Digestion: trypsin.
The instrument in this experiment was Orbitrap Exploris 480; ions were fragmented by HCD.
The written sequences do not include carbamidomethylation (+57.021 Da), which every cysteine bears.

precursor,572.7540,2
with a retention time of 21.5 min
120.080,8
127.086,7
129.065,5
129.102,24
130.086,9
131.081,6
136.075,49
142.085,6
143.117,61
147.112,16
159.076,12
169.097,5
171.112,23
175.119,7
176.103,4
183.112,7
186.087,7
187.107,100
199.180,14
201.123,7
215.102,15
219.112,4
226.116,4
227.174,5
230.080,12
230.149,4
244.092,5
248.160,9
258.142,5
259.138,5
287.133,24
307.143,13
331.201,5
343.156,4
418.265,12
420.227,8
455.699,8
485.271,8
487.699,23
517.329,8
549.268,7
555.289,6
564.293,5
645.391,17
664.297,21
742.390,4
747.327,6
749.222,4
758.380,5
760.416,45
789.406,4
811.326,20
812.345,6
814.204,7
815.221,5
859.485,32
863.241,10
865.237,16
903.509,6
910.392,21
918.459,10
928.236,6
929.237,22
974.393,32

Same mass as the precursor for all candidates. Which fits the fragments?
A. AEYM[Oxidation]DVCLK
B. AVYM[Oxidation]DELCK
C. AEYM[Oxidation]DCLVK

AVYM[Oxidation]DELCK, listed as B.

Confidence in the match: 99%
Labelled peaks: 147.112 = y1, 307.143 = y2, 420.227 = y3, 549.268 = y4, 664.297 = y5, 811.326 = y6, 974.393 = y7, 487.699 = y7²⁺, 171.112 = b2, 129.102 = y1-H2O, 130.086 = y1-NH3, 747.327 = y6-CH4SO, 910.392 = y7-CH4SO, 455.699 = y7-CH4SO²⁺, 143.117 = a2, 136.075 = Y immonium